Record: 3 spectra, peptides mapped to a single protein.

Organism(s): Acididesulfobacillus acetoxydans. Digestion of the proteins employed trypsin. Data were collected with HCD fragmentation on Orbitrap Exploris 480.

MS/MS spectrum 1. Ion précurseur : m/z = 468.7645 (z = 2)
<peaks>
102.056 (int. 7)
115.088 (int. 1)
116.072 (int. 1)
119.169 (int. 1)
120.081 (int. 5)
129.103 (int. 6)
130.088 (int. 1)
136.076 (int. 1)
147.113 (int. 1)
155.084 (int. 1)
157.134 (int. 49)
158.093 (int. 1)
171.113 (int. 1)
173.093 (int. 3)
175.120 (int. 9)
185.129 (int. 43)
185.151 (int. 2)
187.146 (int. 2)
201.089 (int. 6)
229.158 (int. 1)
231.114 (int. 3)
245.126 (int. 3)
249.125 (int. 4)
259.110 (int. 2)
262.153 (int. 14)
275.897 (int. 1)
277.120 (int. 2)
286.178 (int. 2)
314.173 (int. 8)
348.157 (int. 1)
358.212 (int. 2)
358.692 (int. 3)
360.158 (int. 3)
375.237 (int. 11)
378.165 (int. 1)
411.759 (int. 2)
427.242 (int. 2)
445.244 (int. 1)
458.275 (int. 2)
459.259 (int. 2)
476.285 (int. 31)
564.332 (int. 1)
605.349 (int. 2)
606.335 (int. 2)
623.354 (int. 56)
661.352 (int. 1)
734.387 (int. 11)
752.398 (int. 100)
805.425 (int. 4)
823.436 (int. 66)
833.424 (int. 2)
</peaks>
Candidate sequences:
1) LAEFTLSR - 99%
Peak annotations: 102.06 -> Imm-E, 120.08 -> Imm-F, 157.13 -> a2, 158.09 -> y1-NH3, 173.09 -> internal-AE-CO, 175.12 -> y1, 185.13 -> b2, 201.09 -> internal-AE, 231.11 -> internal-FT-H2O, 245.13 -> y2-NH3, 249.13 -> internal-FT, 259.11 -> internal-EF-H2O, 262.15 -> y2, 277.12 -> internal-EF, 286.18 -> a3, 314.17 -> b3, 348.16 -> internal-AEF, 358.21 -> y3-NH3, 375.24 -> y3, 458.28 -> y4-H2O, 459.26 -> y4-NH3, 476.29 -> y4, 605.35 -> y5-H2O, 623.35 -> y5, 734.39 -> y6-H2O, 752.40 -> y6, 805.43 -> y7-H2O, 823.44 -> y7

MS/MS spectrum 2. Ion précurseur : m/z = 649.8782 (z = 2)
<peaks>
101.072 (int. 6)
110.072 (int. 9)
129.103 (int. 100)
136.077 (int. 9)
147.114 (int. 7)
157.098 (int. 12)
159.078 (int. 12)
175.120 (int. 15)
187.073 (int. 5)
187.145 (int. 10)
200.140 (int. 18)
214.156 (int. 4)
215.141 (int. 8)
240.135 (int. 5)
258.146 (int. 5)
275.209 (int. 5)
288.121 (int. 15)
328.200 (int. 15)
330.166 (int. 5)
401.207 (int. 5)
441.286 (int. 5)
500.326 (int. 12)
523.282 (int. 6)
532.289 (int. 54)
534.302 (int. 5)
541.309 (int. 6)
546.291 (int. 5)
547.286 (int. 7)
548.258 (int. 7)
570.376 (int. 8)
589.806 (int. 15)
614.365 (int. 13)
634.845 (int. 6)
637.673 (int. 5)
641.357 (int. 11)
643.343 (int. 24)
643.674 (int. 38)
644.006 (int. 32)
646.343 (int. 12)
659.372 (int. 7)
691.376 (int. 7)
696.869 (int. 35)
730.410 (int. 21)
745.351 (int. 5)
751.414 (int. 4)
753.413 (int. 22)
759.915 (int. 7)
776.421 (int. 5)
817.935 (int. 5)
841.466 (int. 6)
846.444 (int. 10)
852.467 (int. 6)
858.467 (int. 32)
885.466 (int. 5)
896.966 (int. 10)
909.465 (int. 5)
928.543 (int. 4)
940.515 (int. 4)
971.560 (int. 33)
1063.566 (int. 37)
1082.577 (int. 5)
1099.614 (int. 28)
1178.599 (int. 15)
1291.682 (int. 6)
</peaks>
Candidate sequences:
1) AKQIQALELER - 99%
Peak annotations: 101.07 -> Imm-Q, 175.12 -> y1, 200.14 -> b2, 328.20 -> b3, 441.29 -> b4, 541.31 -> y9-H2O^2, 546.29 -> y4, 614.37 -> y10^2, 641.36 -> prec-NH3^2, 659.37 -> y5, 730.41 -> y6, 858.47 -> y7, 971.56 -> y8, 1082.58 -> y9-NH3, 1099.61 -> y9
Likely co-fragmented peptide: GVTGEITIDPNTHNPQKK, 3+, precursor 650.34. Ions: 147.11 -> y1, 157.10 -> b2, 258.15 -> b3, 275.21 -> y2, 852.47 -> y7, 1063.57 -> y9, 1178.60 -> y10, 1291.68 -> y11

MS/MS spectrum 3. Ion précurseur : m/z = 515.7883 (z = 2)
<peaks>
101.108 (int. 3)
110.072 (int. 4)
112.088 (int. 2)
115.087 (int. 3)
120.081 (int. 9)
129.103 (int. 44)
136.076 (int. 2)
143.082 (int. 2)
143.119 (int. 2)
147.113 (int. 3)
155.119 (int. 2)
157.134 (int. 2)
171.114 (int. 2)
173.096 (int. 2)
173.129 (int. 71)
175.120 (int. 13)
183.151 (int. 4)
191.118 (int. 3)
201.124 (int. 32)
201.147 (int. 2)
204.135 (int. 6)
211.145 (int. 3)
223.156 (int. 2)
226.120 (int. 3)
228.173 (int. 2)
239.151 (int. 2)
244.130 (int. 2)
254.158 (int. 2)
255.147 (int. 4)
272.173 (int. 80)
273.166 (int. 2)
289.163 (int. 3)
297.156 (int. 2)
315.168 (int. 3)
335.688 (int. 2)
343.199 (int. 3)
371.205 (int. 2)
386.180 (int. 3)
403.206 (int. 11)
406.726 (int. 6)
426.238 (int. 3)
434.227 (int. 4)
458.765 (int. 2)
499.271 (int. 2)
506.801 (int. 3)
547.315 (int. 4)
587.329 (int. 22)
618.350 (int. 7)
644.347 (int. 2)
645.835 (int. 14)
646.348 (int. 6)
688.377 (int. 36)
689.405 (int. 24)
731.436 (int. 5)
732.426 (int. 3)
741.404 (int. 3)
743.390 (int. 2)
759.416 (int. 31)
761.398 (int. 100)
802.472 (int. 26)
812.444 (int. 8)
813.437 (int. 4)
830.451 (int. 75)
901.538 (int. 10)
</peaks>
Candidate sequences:
1) SIAATAINGGR - 99%
Peak annotations: 112.09 -> Imm-R-NH3, 115.09 -> internal-AA-CO, 143.08 -> internal-AA, 173.13 -> a2, 175.12 -> y1, 201.12 -> b2, 226.12 -> internal-AAT-H2O, 244.13 -> internal-AAT, 289.16 -> y3, 315.17 -> internal-AATA, 335.69 -> y7-H2O^2, 343.20 -> b4, 371.21 -> y8-H2O^2, 386.18 -> y4-NH3, 403.21 -> y4, 406.73 -> y9-H2O^2, 426.24 -> b5-H2O, 587.33 -> y6, 688.38 -> y7, 741.40 -> y8-H2O, 759.42 -> y8, 812.44 -> y9-H2O, 830.45 -> y9
Likely co-fragmented peptide: KVALALTEGK, 2+, precursor 515.32. Ions: 147.11 -> y1, 204.14 -> y2, 228.17 -> b2, 434.23 -> y4, 547.32 -> y5, 618.35 -> y6, 731.44 -> y7, 802.47 -> y8, 901.54 -> y9

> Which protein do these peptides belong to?
3-isopropylmalate dehydratase (DEACI_0558, A0A8S0XX40).

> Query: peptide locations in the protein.
SIAATAINGGR (505-515), LAEFTLSR (610-617), AKQIQALELER (626-636).

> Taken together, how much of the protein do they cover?
3% of the sequence (30 out of 910 residues).